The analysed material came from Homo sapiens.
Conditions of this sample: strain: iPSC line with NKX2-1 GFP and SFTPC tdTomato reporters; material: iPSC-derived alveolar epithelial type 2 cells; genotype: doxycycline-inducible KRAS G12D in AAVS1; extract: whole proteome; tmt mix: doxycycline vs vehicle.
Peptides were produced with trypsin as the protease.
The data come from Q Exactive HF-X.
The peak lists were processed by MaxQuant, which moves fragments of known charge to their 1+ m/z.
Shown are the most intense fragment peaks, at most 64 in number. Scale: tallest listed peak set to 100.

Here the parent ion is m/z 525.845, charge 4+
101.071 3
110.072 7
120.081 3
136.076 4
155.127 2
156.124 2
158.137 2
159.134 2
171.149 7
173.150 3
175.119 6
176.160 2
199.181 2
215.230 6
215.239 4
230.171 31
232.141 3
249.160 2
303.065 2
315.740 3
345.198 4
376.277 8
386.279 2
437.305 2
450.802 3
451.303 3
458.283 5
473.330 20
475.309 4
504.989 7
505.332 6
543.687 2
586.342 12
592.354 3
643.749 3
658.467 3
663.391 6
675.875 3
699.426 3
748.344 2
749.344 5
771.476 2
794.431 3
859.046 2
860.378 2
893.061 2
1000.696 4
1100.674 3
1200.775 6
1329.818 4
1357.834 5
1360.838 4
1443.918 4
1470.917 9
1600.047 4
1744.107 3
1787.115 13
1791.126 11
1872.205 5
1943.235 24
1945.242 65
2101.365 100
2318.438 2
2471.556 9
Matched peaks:
230.17  whole tag
376.28  y1
386.28  b3^2
450.80  b4^2
473.33  y2
658.47  b2
1000.70  y5
1100.67  b6
1200.78  y7
1329.82  y8
Candidate sequences:
1. [TMT6plex]-AK[TMT6plex]LEAEGK[TMT6plex]IPK[TMT6plex] (confidence 0.90)
Theoretical neutral mass: 2099.3490 Da | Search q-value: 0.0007 | Species: Homo sapiens | Order not shown by the fragments: A1-K2, A5-E6, G7-I9